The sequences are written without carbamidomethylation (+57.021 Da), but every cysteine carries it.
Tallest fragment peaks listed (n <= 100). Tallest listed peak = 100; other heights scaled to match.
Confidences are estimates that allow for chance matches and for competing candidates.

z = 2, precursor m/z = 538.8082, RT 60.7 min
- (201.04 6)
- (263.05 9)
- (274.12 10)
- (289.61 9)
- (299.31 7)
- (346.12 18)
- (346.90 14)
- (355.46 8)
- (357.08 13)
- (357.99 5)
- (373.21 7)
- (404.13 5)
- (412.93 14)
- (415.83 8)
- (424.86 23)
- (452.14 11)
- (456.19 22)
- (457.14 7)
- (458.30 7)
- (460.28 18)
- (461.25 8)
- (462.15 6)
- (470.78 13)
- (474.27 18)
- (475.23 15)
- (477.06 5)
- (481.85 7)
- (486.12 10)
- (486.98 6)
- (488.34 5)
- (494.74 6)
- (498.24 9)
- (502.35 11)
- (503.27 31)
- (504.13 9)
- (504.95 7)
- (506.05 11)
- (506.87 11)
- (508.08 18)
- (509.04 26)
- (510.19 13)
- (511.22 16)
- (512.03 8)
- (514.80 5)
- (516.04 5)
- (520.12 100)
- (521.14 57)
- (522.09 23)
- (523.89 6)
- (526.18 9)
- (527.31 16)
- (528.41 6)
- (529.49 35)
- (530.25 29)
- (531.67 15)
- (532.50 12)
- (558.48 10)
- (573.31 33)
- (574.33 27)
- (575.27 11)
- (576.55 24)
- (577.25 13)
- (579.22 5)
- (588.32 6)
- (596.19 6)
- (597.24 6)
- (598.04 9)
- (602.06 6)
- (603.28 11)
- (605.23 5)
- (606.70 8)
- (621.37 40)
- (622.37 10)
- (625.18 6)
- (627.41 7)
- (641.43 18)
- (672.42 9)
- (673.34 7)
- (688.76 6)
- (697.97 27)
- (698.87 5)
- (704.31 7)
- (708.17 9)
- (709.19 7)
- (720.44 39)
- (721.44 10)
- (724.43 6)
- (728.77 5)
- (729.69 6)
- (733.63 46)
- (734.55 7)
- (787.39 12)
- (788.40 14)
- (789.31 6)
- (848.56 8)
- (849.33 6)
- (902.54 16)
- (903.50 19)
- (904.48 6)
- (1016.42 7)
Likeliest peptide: DLQVFTVVR
Reliability: secure, 99%
Mods: none; Molecular formula: C49H81N13O14; Theoretical neutral mass: 1075.6026 Da; Precursor mass error: -0.7 ppm; Cleavages seen: 7 of 8; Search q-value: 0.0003; Residues the ladder does not order: D1-L2
Peak labels: y5+ (621.37), y6+ (720.44), parent-H2O++ (529.49), y7++ (424.86), b4+ (456.19), y4+ (474.27), b8+ (902.54), b3+ (357.08), b5+ (603.28), y6+ isotope (721.44), y2+ (274.12), y5+ isotope (622.37), y7+ (848.56), b4+ isotope (457.14), y3+ (373.21), b6+ (704.31), a2+ (201.04)

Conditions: Peptides were generated by digestion with trypsin. Ions fragmented via CID. Expect fragment mass errors of up to 0.5 m/z.